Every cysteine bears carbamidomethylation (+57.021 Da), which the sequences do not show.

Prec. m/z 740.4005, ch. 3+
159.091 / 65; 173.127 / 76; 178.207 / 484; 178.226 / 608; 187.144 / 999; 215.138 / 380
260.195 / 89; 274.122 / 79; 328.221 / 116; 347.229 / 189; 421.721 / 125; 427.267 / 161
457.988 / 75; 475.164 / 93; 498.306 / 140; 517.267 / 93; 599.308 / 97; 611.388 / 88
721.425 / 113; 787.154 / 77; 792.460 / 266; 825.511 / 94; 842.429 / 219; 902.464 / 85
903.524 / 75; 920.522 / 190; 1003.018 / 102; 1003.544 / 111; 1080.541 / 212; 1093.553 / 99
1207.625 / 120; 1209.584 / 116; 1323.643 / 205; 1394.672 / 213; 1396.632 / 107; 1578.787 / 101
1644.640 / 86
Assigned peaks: y2 +IK (260.195) | y3 +S (347.229) | y6 +NFI (721.425) | y7 +A (792.460) | y8 +Q (920.522) | y9 +C (1080.541) | y10 +E (1209.584) | y11 +N (1323.643) | y12 +A (1394.672) | y14 +AI (1578.787) | y17^2+ +LAK[+114.0429] (1003.018) | b2 +TL (215.138) | b3 +L (328.221) | b7 (825.511) | y15-NH3^2+ (902.464) | a2 (187.144) | int. LAK[+114.0429] (427.267)
Candidate peptides:
1. TLLAK[+114.0429]AIANECQANFISIK | high, 99%
Precursor mass error: +0.8 ppm | Explained intensity: 55% | Bonds covered: 12 of 18 | Protein: Transitional endoplasmic reticulum ATPase (VCP, P55072) | Position in protein: 525-543 | Protein's organism: Homo sapiens | Order taken from the database: T1-L2, A4-K5, A6-I7, N14-I16, I18-K19

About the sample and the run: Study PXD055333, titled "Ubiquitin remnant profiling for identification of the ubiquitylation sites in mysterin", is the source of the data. Biological source: Homo sapiens. Sample details: strain: HEK293T; material: cells; genotype: mysterin RZ finger mutant (H4509A) overexpression; extract: K-ε-GG ubiquitin remnant peptide enrichment. Protease: trypsin. Peptides were fragmented with HCD and the spectra were recorded on Orbitrap Fusion Lumos.